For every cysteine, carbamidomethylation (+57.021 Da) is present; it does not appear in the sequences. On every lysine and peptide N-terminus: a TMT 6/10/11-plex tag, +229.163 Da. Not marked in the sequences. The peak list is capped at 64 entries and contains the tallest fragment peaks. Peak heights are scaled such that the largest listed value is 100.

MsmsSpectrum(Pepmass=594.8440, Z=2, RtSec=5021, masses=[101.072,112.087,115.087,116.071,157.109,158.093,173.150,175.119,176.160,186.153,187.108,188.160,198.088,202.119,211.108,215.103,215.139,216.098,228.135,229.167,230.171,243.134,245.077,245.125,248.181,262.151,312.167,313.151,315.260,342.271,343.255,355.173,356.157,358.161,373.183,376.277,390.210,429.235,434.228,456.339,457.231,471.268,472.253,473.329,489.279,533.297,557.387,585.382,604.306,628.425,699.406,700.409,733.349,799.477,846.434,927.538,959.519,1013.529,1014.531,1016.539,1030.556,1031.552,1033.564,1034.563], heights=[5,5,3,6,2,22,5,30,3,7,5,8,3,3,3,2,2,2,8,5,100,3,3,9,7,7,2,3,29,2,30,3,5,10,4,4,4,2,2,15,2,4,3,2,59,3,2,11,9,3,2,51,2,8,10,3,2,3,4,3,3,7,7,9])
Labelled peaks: 175.119: y1 +R, 262.151: y2 +S, 390.210: y3 +Q, 489.279: y4 +V, 604.306: y5 +D, 733.349: y6 +E, 846.434: y7 +L, 343.255: b1 +I, 456.339: b2 +L, 585.382: b3 +E, 700.409: b4 +D, 799.477: b5 +V, 927.538: b6 +Q, 157.109: y1-H2O, 158.093: y1-NH3, 245.125: y2-NH3, 373.183: y3-NH3, 471.268: y4-H2O, 472.253: y4-NH3, 315.260: a1, 557.387: a3, 187.108: DV-CO internal, 198.088: QS-H2O internal, 215.103: DV internal, 215.139: LE-CO internal, 216.098: QS internal, 228.135: VQ internal, 243.134: LE internal, 245.077: ED internal, 358.161: LED internal, 457.231: LEDV internal, 101.072: imm. Q, 112.087: imm. R-NH3, 230.171: tag ion
Possible identities:
1) ILEDVQSR, 99%
Modifications: only the fixed ones
Molecular formula: C48[13C]4H90N13[15N]O17
Precursor mass error: +1.8 ppm
Share of listed intensity explained: 79%
Bonds covered: 7 of 7
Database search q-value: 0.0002
Measured neutral mass: 1187.673 Da
Order not fixed by the main ion series: none

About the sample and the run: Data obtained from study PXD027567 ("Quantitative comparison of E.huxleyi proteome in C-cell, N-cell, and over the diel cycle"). Sample species: Emiliania huxleyi. Proteolysis: trypsin. The spectra come from Q Exactive HF, and fragmentation was by HCD.